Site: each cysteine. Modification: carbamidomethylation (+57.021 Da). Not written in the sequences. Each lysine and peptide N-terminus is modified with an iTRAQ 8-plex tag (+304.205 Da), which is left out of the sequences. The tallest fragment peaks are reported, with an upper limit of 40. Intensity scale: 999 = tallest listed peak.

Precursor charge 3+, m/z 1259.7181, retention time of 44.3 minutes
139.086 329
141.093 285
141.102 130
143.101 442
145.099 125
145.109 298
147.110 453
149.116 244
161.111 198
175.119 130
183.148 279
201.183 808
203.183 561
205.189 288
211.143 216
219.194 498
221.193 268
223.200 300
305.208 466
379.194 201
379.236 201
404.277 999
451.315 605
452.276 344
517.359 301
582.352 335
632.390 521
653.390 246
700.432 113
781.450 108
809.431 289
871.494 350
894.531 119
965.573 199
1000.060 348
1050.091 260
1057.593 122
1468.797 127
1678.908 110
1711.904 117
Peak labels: 305.208 -> whole tag; 404.277 -> b1; 451.315 -> y1; 517.359 -> b2; 582.352 -> y2; 632.390 -> b3; 653.390 -> y3; 781.450 -> y4; 871.494 -> b10 2+; 894.531 -> y5; 965.573 -> y6; 1000.060 -> b13 2+
Best candidate: VLN[+0.9840]GLKETYNSLGVPISSTVQAIQAMK selected as M+2
ID confidence: 90%
Theoretical neutral mass: 3774.1369 Da
Bonds covered: 11 of 26
From protein: Allophycocyanin beta subunit (apcB, B0JRU8)
Protein positions: 108-134
Species: Microcystis aeruginosa

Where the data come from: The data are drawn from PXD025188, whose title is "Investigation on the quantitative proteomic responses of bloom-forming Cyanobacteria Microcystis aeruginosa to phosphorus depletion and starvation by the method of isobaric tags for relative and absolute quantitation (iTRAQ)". This sample is of Microcystis aeruginosa origin. Recorded for this sample: strain: FACHB-905; material: cells; medium: BG-11 with varied phosphorus; time: 7 days; mixed conditions: phosphorus 5.4 mg/L (2 replicates), 0.054 mg/L (3 replicates), 0 mg/L (3 replicates); fraction: SCX fraction 9. Enzymatic digestion was performed using trypsin. Spectra from Q Exactive HF, fragmentation method HCD.